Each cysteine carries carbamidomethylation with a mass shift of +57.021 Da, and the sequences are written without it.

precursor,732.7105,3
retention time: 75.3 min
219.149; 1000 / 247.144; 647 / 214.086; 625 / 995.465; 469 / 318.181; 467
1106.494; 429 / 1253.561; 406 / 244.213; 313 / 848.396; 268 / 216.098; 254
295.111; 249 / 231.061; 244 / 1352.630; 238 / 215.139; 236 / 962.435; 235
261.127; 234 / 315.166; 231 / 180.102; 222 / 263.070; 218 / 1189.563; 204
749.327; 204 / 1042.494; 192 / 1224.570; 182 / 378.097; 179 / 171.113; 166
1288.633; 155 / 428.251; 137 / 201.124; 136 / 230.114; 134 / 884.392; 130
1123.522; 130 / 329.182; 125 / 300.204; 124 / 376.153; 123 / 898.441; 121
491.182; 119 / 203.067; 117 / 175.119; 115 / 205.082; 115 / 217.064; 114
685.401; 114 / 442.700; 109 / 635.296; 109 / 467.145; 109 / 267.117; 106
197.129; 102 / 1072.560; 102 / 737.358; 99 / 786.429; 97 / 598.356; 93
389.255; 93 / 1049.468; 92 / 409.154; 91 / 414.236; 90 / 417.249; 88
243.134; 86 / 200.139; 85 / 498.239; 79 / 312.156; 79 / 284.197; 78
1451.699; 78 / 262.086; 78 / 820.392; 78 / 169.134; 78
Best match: FVAVLSQVVFGSPTEHGM(ox)FK (very high, 99%)
Modified residues: oxidation on M18
Monoisotopic mass: 2195.1085 Da
Precursor neutral mass: 2195.110 Da
Ion assignments:
a2 219.149
b2 247.144
internal AVL 284.197
internal SQV 315.166
b3 318.181
internal LSQ 329.182
a4 389.255
internal SQVV 414.236
b4 417.249
internal VLSQ 428.251
y4 498.239
y5 635.296
y8-CH4SO 898.441
y8 962.435
y10-CH4SO 1042.494
y9 1049.468
y10 1106.494
y11-CH4SO 1189.563
y11 1253.561
y12-CH4SO 1288.633
y12 1352.630
y13 1451.699

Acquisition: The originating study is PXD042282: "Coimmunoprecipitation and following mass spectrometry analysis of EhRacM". Derived from Entamoeba histolytica HM-1:IMSS. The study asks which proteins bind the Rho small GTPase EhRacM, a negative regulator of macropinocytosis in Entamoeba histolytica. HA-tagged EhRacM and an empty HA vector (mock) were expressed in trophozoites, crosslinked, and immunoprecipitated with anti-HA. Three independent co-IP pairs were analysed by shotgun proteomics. Recorded for this sample: strain: HM-1:IMSS; material: trophozoites; genotype: empty vector (pEhEx-HA mock); treatment: DSP crosslinking; medium: BIS medium; extract: anti-HA co-immunoprecipitation eluate. Proteins were subjected to digestion with trypsin. The experiment used Orbitrap Fusion Lumos as its mass spectrometer.